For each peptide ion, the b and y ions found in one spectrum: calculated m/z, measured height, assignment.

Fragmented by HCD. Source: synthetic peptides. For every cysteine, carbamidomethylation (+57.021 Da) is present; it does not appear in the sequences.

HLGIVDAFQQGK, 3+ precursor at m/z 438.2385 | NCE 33
[
(793.38 : 187) "y7"
(706.39 : 121) "b7"
(678.36 : 132) "y6"
(635.35 : 409) "b6"
(607.32 : 375) "y5"
(520.32 : 220) "b5"
(460.25 : 206) "y4"
(421.26 : 1000) "b4"
(332.19 : 235) "y3"
(308.17 : 455) "b3"
(304.16 : 45) "y5++"
(260.67 : 23) "b5++"
(251.15 : 592) "b2"
(204.13 : 213) "y2"
(147.11 : 177) "y1"
]

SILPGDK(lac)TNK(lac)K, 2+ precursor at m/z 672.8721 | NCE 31
[
(1144.62 : 47) "y9"
(1031.54 : 479) "y8"
(998.52 : 2) "b9"
(934.48 : 111) "y7"
(884.47 : 3) "b8"
(877.46 : 23) "y6"
(762.44 : 62) "y5"
(583.31 : 1) "b6"
(572.81 : 186) "y9++"
(562.32 : 40) "y4"
(516.27 : 1000) "y8++"
(468.28 : 3) "b5"
(467.75 : 4) "y7++"
(461.27 : 35) "y3"
(439.23 : 9) "y6++"
(381.72 : 1) "y5++"
(347.23 : 47) "y2"
(314.21 : 69) "b3"
(201.12 : 562) "b2"
(147.11 : 114) "y1"
]

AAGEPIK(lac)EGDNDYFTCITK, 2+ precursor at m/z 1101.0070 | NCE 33
[
(831.87 : 261) "y13++"
(739.40 : 241) "b7"
(622.32 : 211) "y5"
(539.28 : 533) "b6"
(521.28 : 230) "y4"
(426.20 : 512) "b5"
(361.24 : 276) "y3"
(329.15 : 833) "b4"
(248.16 : 1000) "y2"
(200.10 : 924) "b3"
(147.11 : 725) "y1"
(143.08 : 796) "b2"
]

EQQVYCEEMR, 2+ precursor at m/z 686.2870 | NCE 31
[
(1242.52 : 19) "y9"
(1114.47 : 505) "y8"
(986.41 : 441) "y7"
(937.37 : 10) "b7"
(887.34 : 1000) "y6"
(724.28 : 389) "y5"
(621.77 : 11) "y9++"
(564.24 : 77) "y4"
(485.24 : 77) "b4"
(444.17 : 87) "y6++"
(435.20 : 135) "y3"
(386.17 : 187) "b3"
(306.16 : 419) "y2"
(258.11 : 203) "b2"
(175.12 : 640) "y1"
]

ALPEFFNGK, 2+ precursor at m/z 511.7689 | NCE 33
[
(838.41 : 534) "y7"
(741.36 : 540) "y6"
(612.31 : 716) "y5"
(465.25 : 228) "y4"
(419.71 : 1000) "y7++"
(318.18 : 235) "y3"
(204.13 : 249) "y2"
(185.13 : 139) "b2"
(147.11 : 182) "y1"
]

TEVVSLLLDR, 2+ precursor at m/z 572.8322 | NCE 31
[
(1043.61 : 16) "y9"
(970.55 : 2) "b9"
(914.57 : 383) "y8"
(815.50 : 517) "y7"
(716.43 : 583) "y6"
(629.40 : 132) "y5"
(516.31 : 183) "y4"
(457.79 : 1) "y8++"
(429.23 : 34) "b4"
(408.25 : 3) "y7++"
(403.23 : 67) "y3"
(330.17 : 339) "b3"
(315.20 : 12) "y5++"
(290.15 : 57) "y2"
(231.10 : 1000) "b2"
(175.12 : 305) "y1"
]

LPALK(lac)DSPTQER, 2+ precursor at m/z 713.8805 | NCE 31
[
(1313.67 : 63) "y11"
(1216.62 : 482) "y10"
(1145.58 : 293) "y9"
(1032.50 : 523) "y8"
(894.49 : 5) "b8"
(832.38 : 746) "y7"
(797.44 : 26) "b7"
(717.35 : 706) "y6"
(710.41 : 113) "b6"
(657.34 : 1000) "y11++"
(630.32 : 251) "y5"
(608.81 : 26) "y10++"
(595.38 : 78) "b5"
(573.29 : 99) "y9++"
(533.27 : 37) "y4"
(516.75 : 81) "y8++"
(432.22 : 19) "y3"
(395.27 : 114) "b4"
(304.16 : 62) "y2"
(282.18 : 697) "b3"
(211.14 : 428) "b2"
(175.12 : 289) "y1"
]

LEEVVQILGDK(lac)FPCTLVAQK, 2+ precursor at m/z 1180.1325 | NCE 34
[
(1435.72 : 79) "y12"
(945.01 : 1000) "y16++"
(811.46 : 110) "b7"
(698.37 : 171) "b6"
(659.41 : 101) "y6"
(570.31 : 206) "b5"
(558.36 : 121) "y5"
(471.24 : 479) "b4"
(445.28 : 271) "y4"
(372.18 : 785) "b3"
(346.21 : 364) "y3"
(275.17 : 70) "y2"
(243.13 : 662) "b2"
(147.11 : 108) "y1"
]

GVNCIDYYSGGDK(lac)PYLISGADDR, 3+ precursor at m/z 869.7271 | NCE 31
[
(1478.71 : 108) "y13"
(1306.66 : 38) "y11"
(1106.55 : 973) "y10"
(1009.49 : 204) "y9"
(846.43 : 456) "y8"
(768.37 : 150) "y14++"
(733.35 : 1000) "y7"
(711.35 : 11) "y12++"
(659.28 : 45) "b6"
(653.84 : 37) "y11++"
(620.26 : 755) "y6"
(553.78 : 230) "y10++"
(533.23 : 326) "y5"
(431.17 : 60) "b4"
(405.17 : 100) "y3"
(290.15 : 375) "y2"
(271.14 : 323) "b3"
(175.12 : 733) "y1"
(157.10 : 372) "b2"
(136.07 : 512) "imm(Y)"
]

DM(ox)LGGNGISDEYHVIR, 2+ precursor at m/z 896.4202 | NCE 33
[
(1529.77 : 138) "y14"
(1416.69 : 581) "y13"
(1359.67 : 324) "y12"
(1302.64 : 202) "y11"
(1188.60 : 485) "y10"
(1131.58 : 128) "y9"
(1018.50 : 1000) "y8"
(931.46 : 234) "y7"
(816.44 : 258) "y6"
(765.39 : 69) "y14++"
(708.85 : 90) "y13++"
(687.39 : 227) "y5"
(661.26 : 59) "b7"
(604.24 : 28) "b6"
(594.80 : 30) "y10++"
(524.33 : 240) "y4"
(509.75 : 54) "y8++"
(490.20 : 38) "b5"
(433.18 : 249) "b4"
(387.27 : 204) "y3"
(376.15 : 95) "b3"
(288.20 : 274) "y2"
(263.07 : 801) "b2"
(175.12 : 411) "y1"
]

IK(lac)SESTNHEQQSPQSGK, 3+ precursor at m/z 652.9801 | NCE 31
[
(1441.66 : 9) "b12"
(1125.53 : 14) "y10"
(988.47 : 74) "y9"
(922.42 : 348) "y16++"
(905.91 : 24) "b16++"
(859.43 : 68) "y8"
(822.37 : 1000) "y15++"
(778.85 : 42) "y14++"
(769.86 : 58) "b13++"
(731.37 : 63) "y7"
(718.36 : 21) "b6"
(714.33 : 72) "y13++"
(670.81 : 59) "y12++"
(620.29 : 146) "y11++"
(603.31 : 152) "y6"
(563.27 : 104) "y10++"
(549.76 : 19) "b9++"
(516.28 : 212) "y5"
(419.22 : 15) "y4"
(314.21 : 284) "b2"
(309.16 : 6) "b5++"
(291.17 : 189) "y3"
(204.13 : 128) "y2"
(147.11 : 113) "y1"
]

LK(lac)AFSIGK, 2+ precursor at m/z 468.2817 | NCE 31
[
(822.47 : 233) "y7"
(732.43 : 23) "b6"
(622.36 : 1000) "y6"
(619.34 : 45) "b5"
(551.32 : 172) "y5"
(532.31 : 11) "b4"
(411.74 : 83) "y7++"
(404.25 : 91) "y4"
(395.23 : 19) "b7++"
(385.24 : 87) "b3"
(317.22 : 175) "y3"
(314.21 : 378) "b2"
(310.18 : 5) "b5++"
(204.13 : 318) "y2"
(147.11 : 326) "y1"
]

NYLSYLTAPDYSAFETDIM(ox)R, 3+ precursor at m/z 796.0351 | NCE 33
[
(1460.64 : 145) "y12"
(1138.54 : 236) "b10"
(1085.49 : 417) "y9"
(998.46 : 267) "y8"
(998.45 : 267) "y17++"
(927.42 : 526) "y7"
(780.36 : 518) "y6"
(730.82 : 168) "y12++"
(651.31 : 655) "y5"
(478.23 : 224) "b4"
(435.24 : 311) "y3"
(391.20 : 1000) "b3"
(278.11 : 837) "b2"
(175.12 : 925) "y1"
]

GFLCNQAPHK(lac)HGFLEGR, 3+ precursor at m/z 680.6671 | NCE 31
[
(1320.68 : 31) "y11"
(1249.64 : 236) "y10"
(1025.46 : 6) "b9"
(1015.53 : 212) "y8"
(888.40 : 70) "b8"
(840.41 : 88) "b14++"
(781.89 : 71) "y13++"
(724.87 : 22) "y12++"
(720.31 : 249) "b6"
(678.36 : 217) "y6"
(660.84 : 235) "y11++"
(625.33 : 648) "y10++"
(613.29 : 29) "b10++"
(576.80 : 269) "y9++"
(508.27 : 116) "y8++"
(474.27 : 101) "y4"
(361.18 : 100) "y3"
(318.18 : 440) "b3"
(232.14 : 399) "y2"
(205.10 : 1000) "b2"
(175.12 : 937) "y1"
]